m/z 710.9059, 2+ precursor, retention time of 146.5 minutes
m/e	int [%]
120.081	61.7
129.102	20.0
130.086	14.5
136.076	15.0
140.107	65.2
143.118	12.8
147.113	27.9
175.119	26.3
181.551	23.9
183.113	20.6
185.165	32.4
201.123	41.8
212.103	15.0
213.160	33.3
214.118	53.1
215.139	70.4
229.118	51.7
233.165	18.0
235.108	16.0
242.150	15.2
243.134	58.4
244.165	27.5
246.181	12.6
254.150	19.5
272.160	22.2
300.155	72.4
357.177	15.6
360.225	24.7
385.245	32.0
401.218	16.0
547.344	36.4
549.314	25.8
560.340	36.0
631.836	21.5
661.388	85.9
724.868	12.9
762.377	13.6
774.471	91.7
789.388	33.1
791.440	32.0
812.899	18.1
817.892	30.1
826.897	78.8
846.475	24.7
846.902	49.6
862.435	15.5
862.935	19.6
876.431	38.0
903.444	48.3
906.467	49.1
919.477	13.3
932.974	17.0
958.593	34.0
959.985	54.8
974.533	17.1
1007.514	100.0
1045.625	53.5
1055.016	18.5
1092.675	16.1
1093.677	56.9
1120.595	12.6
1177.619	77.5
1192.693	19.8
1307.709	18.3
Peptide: IDFSK[Propionyl]LTSLNVK
Confidence: 90%
Formula: C65H109N15O20; Monoisotopic mass: 1419.7973 Da; Precursor error: -0.1 ppm; Matched intensity: 28%; Neutral mass: 1419.797 Da
Assignments:
147.113,y1
246.181,y2
360.225,y3
560.340,y5
661.388,y6
774.471,y7
958.593,y8
1045.625,y9
1192.693,y10
1307.709,y11
229.118,b2
129.102,y1-H2O
130.086,y1-NH3
201.123,a2
385.245,internal SK[Propionyl]L
120.081,imm. F

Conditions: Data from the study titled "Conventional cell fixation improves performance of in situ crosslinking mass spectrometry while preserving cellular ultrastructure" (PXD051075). The study covers Escherichia coli and Homo sapiens. Recorded for this sample: strain: A549; material: cells; treatment: 4% formaldehyde fixation; dose: 1 mM labeling reagent; time: 30 min labeling; medium: Ham's F-12K with 10% FBS. Protease: trypsin. MS instrument: Orbitrap Eclipse | fragmentation: HCD.